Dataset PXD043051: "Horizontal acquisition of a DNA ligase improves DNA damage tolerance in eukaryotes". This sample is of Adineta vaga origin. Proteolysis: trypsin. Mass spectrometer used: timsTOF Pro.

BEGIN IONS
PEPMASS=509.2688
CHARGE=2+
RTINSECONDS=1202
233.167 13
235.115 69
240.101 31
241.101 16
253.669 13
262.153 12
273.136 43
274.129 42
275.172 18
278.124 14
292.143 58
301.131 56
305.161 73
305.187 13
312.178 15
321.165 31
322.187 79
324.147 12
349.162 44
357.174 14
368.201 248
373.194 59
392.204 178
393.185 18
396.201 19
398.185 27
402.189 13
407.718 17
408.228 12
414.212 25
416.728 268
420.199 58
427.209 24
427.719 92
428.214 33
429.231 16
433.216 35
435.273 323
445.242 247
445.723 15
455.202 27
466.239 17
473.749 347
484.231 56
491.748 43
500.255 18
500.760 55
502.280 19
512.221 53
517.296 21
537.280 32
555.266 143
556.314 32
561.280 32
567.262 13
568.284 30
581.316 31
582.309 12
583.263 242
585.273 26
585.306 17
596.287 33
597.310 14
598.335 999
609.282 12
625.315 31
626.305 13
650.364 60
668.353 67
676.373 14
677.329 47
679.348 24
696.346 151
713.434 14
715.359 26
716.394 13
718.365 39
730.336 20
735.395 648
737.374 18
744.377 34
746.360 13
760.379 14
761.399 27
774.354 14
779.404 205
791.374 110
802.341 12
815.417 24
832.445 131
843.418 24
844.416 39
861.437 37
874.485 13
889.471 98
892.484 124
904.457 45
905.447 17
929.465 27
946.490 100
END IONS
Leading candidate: AGGPHYIFR
Estimated confidence: tentative, 50%
Other contenders: AGGPHYLFR - tentative, 50%
Annotation for the first candidate:
  322.187 y2
  435.273 y3
  598.335 y4
  735.395 y5
  368.201 y5 2+
  832.445 y6
  416.728 y6 2+
  889.471 y7
  445.242 y7 2+
  946.490 y8
  473.749 y8 2+
  420.199 b5
  583.263 b6
  696.346 b7
  843.418 b8
  305.161 y2-NH3
  581.316 y4-NH3
  718.365 y5-NH3
  815.417 y6-NH3
  929.465 y8-NH3
  402.189 b5-H2O
  392.204 a5
  555.266 a6
  668.353 a7
  500.255 parent-H2O 2+
  500.760 parent-NH3 2+
  273.136 int. HY-CO
  292.143 int. GPH
  301.131 int. HY
  349.162 int. GGPH
  398.185 int. PHY
  414.212 int. HYI
  455.202 int. GPHY
  561.280 int. HYIF